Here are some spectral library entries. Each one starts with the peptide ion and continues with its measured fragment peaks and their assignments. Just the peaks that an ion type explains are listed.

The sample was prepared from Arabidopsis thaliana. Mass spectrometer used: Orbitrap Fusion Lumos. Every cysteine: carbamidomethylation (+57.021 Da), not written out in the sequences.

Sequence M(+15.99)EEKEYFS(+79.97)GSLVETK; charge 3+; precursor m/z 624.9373
120.081 = 8596 [imm F]
129.103 = 5502 [y1-H2O]
136.076 = 5031 [imm Y]
147.113 = 3845 [y1]
248.161 = 10000 [y2]
249.091 = 2166 [a2]
277.085 = 2035 [b2]
359.193 = 2909 [y3-H2O]
377.204 = 3104 [y3]
401.720 = 2409 [y8-H3PO4++]
475.254 = 2742 [y9-H3PO4++]
476.273 = 4934 [y4]
589.356 = 3933 [y5]
592.279 = 5840 [precursor-H3PO4+++]
593.741 = 1907 [b10-H3PO4++]
603.605 = 5072 [precursor-CH4SO+++]
663.266 = 2336 [b5]
676.390 = 3079 [y6]
685.356 = 1763 [y12-H3PO4++]
733.411 = 3533 [y7]
749.876 = 2369 [y13-H3PO4++]
802.432 = 4991 [y8-H3PO4]
826.329 = 3233 [b6]
900.408 = 2077 [y8]
949.502 = 3561 [y9-H3PO4]
Conf.: 99%

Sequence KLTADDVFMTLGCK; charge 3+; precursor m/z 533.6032
120.081 = 10000 [imm F]
129.103 = 2122 [y1-H2O]
147.113 = 991 [y1]
307.144 = 1370 [y2]
364.165 = 4917 [y3]
403.146 = 595 [internal TADD]
419.702 = 578 [y7-H2O++]
477.250 = 3445 [y4]
578.297 = 7734 [y5]
626.316 = 735 [b6-H2O]
644.326 = 5454 [b6]
691.326 = 1115 [y6-H2O]
709.338 = 5522 [y6]
715.401 = 1133 [a7]
725.385 = 718 [b7-H2O]
743.395 = 6533 [b7]
838.392 = 667 [y7-H2O]
856.407 = 3042 [y7]
890.464 = 3555 [b8]
1021.504 = 674 [b9]
Conf.: 99%